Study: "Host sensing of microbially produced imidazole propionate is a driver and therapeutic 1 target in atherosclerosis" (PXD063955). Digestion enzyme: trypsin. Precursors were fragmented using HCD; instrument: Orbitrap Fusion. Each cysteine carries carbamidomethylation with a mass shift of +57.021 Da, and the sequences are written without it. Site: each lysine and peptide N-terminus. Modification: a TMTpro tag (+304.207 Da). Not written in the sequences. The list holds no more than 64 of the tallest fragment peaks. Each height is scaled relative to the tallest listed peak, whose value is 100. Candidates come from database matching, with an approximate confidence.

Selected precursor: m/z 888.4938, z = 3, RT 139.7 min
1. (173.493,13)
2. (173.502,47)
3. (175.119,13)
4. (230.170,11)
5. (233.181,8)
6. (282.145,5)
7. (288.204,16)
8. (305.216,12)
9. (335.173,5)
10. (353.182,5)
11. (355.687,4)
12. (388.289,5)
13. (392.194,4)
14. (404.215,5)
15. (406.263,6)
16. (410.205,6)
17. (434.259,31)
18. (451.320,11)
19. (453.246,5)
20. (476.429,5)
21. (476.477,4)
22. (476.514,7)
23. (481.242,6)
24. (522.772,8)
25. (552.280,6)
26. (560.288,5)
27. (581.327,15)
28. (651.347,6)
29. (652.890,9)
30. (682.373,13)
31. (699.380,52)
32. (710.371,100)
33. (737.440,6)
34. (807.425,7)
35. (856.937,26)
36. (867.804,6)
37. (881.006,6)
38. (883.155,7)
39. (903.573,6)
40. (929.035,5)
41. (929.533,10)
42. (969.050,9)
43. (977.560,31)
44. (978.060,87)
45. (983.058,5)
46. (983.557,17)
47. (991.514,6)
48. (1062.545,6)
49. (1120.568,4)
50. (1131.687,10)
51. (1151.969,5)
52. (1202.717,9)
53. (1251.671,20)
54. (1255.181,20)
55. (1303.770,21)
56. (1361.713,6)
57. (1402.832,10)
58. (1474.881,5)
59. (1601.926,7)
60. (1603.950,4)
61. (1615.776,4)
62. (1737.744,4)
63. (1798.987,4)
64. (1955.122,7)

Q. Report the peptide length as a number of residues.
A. Residue count: 20.

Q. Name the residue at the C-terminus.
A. Arginine [R].

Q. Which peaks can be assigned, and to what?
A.
| m/z | ion |
|---|---|
| 175.12 | y1 |
| 288.20 | y2 |
| 699.38 | y6 |
| 1131.69 | y7 |
| 1202.72 | y8 |
| 1303.77 | y9 |
| 1402.83 | y10 |
| 737.44 | y11^2+ |
| 1601.93 | y13 |
| 929.04 | y16^2+ |
| 977.56 | y17^2+ |
| 434.26 | b1 |
| 581.33 | b2 |
| 710.37 | b3 |
| 807.43 | b4 |
| 991.51 | b6 |
| 1062.55 | b7 |
| 983.06 | b14^2+ |
| 969.05 | y17-NH3^2+ |
| 406.26 | a1 |
| 682.37 | a3 |
| 282.15 | internal-PPS |
| 353.18 | internal-PPSA |
| 410.21 | internal-PPSAG |
| 481.24 | internal-PPSAGA |
| 305.22 | intact tag |
| 929.53 | y16^2+ isotope |

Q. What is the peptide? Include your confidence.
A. EFEPPSAGAAVTAKPGQEIR
Reliability: very strong, 99%